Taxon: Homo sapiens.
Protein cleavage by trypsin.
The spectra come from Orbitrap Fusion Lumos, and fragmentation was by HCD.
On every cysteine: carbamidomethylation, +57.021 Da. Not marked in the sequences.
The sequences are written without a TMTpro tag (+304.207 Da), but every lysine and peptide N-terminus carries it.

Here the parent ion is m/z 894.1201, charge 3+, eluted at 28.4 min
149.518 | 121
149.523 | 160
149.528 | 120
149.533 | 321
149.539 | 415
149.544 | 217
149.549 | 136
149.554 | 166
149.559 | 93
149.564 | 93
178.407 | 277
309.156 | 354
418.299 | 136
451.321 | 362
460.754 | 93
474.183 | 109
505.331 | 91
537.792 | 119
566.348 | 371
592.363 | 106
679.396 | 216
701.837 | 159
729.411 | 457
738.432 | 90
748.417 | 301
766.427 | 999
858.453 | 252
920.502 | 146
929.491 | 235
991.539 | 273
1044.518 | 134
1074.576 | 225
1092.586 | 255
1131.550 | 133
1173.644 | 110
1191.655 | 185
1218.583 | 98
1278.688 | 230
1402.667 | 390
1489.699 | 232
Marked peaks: {"418.30": "b1", "451.32": "y1", "474.18": "PSSSD internal", "505.33": "b2", "566.35": "y2", "592.36": "b3", "679.40": "b4", "701.84": "y10(2+)", "729.41": "y3", "738.43": "a5", "748.42": "b5-H2O", "766.43": "b5", "858.45": "y4", "920.50": "b7", "929.49": "y5", "991.54": "b8", "1044.52": "y6", "1074.58": "b9-H2O", "1092.59": "b9", "1131.55": "y7", "1173.64": "b10-H2O", "1191.66": "b10", "1218.58": "y8", "1278.69": "b11", "1402.67": "y10", "1489.70": "y11"}
Plausible peptides:
1. LSSSSPGATVSPSSSDAEYDK, 0.99
Modifications: only the fixed ones; Matched intensity: 70%; Cleavages seen: 18 of 20; Protein match: Nuclear receptor coactivator 7 (NCOA7, Q8NI08); Position in protein: 169-189; Protein's organism: Homo sapiens; Order taken from the database: P6-G7, P12-S13